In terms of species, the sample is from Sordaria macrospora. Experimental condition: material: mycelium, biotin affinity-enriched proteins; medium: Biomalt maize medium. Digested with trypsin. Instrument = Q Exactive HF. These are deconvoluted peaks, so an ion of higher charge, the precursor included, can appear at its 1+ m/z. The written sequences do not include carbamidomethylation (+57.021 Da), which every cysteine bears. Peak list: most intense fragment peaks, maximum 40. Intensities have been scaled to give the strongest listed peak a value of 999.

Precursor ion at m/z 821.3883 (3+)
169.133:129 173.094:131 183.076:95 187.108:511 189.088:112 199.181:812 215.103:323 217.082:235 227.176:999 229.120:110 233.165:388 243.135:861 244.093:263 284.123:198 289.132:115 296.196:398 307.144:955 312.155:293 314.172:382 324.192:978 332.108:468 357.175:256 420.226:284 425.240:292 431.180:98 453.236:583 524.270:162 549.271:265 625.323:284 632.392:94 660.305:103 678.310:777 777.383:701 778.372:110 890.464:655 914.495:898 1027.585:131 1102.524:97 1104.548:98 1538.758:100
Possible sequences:
1. [Gln->pyro-Glu]-QVIEATSSEDVSEDVLVEELCK - firm, 99%
Modifications: cyclisation to pyroglutamate on the N-terminus
Elemental formula: C103H168N24O43S
Mass error: +0.5 ppm
Matched intensity: 67%
Bonds covered: 11 of 21
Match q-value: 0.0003
Order taken from the database: Q1-I3, S7-E13, D14-V15, C21-K22
Ion assignments: 173.094 = int. AT | 187.108 = int. VS | 189.088 = int. TS | 215.103 = int. DV | 217.082 = int. SE | 229.120 = int. VE | 243.135 = int. IE | 289.132 = y(2)-H2O | 296.196 = a(3) | 307.144 = y(2) | 314.172 = int. IEA | 324.192 = b(3) | 332.108 = int. SED | 420.226 = y(3) | 425.240 = a(4) | 431.180 = int. SEDV | 453.236 = b(4) | 524.270 = b(5) | 549.271 = y(4) | 625.323 = b(6) | 660.305 = y(5)-H2O | 678.310 = y(5) | 777.383 = y(6) | 890.464 = y(7) | 1104.548 = y(9)